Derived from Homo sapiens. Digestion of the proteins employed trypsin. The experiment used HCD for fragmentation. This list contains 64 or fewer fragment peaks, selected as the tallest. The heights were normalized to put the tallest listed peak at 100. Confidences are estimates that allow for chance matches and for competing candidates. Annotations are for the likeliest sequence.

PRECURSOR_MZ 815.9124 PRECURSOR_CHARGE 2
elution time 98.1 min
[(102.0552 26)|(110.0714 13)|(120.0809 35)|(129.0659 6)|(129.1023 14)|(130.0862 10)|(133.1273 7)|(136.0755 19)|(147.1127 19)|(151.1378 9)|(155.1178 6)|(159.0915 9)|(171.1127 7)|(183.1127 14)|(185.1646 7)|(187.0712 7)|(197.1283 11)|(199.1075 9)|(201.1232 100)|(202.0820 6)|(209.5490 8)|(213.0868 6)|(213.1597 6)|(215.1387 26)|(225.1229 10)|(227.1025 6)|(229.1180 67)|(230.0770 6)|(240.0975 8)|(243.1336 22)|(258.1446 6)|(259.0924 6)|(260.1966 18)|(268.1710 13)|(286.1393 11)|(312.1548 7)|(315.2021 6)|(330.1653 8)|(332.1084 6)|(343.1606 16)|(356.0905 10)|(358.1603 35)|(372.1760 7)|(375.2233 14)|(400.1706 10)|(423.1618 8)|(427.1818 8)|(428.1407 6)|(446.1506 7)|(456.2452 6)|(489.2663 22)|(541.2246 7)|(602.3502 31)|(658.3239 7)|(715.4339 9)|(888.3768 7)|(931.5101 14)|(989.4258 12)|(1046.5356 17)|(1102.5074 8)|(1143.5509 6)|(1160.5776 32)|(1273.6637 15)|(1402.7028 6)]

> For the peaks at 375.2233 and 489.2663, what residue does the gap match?
Spacing 114.0430 -> asparagine (N), residue mass 114.0429.

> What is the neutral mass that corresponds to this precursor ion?
M = (m/z − 1.00728) × 2 = 1629.810 Da.

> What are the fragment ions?
m/z 147.1127: y1
m/z 260.1966: y2
m/z 375.2233: y3
m/z 489.2663: y4
m/z 602.3502: y5
m/z 715.4339: y6
m/z 931.5101: y8
m/z 1046.5356: y9
m/z 1160.5776: y10
m/z 1273.6637: y11
m/z 1402.7028: y12
m/z 229.1180: b2
m/z 358.1603: b3
m/z 129.1023: y1-H2O
m/z 130.0862: y1-NH3
m/z 1143.5509: y10-NH3
m/z 201.1232: a2
m/z 330.1653: a3
m/z 197.1283: internal TI-H2O
m/z 202.0820: internal ND-CO
m/z 215.1387: internal TI
m/z 225.1229: internal LE-H2O
m/z 230.0770: internal ND
m/z 243.1336: internal LE
m/z 332.1084: internal DDT
m/z 343.1606: internal LND
m/z 446.1506: internal NDDT
m/z 456.2452: internal ILND
m/z 102.0552: immonium E

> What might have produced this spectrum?
1. N(deam)LELNDDTILNDIK, very strong

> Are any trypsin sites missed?
No missed sites.